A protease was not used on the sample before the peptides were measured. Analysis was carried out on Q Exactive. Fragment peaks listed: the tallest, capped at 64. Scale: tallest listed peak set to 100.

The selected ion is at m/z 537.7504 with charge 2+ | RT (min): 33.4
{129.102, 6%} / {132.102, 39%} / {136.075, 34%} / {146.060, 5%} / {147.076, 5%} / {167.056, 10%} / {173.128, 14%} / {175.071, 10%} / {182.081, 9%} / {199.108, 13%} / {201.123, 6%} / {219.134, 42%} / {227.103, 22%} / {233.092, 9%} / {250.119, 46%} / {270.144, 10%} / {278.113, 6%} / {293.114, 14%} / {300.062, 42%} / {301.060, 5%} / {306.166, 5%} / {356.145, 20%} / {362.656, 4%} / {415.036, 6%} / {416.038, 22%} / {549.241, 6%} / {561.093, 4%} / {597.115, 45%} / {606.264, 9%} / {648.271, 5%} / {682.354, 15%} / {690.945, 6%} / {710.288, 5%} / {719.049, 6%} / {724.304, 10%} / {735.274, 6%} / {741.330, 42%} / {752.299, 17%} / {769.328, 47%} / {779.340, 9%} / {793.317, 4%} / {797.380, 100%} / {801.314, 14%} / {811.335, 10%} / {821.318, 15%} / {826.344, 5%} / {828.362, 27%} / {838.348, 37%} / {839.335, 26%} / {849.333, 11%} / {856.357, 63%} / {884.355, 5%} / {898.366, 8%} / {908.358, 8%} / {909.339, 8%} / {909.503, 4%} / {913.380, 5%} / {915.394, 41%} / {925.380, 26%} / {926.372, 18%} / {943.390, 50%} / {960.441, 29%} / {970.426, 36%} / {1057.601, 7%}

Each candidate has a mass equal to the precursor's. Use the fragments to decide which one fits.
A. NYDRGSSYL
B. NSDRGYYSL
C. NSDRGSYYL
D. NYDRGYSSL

Answer: D

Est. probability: 0.99
Assignments: 132.102 [y1] | 136.075 [imm(Y)] | 147.076 [internal SS-CO] | 175.071 [internal SS] | 201.123 [y2-H2O] | 219.134 [y2] | 250.119 [a2] | 278.113 [b2] | 306.166 [y3] | 549.241 [b4] | 606.264 [b5] | 682.354 [y6] | 741.330 [a6] | 752.299 [b6-NH3] | 769.328 [b6] | 797.380 [y7] | 828.362 [a7] | 838.348 [b7-H2O] | 839.335 [b7-NH3] | 856.357 [b7] | 915.394 [a8] | 925.380 [b8-H2O] | 926.372 [b8-NH3] | 943.390 [b8] | 960.441 [y8]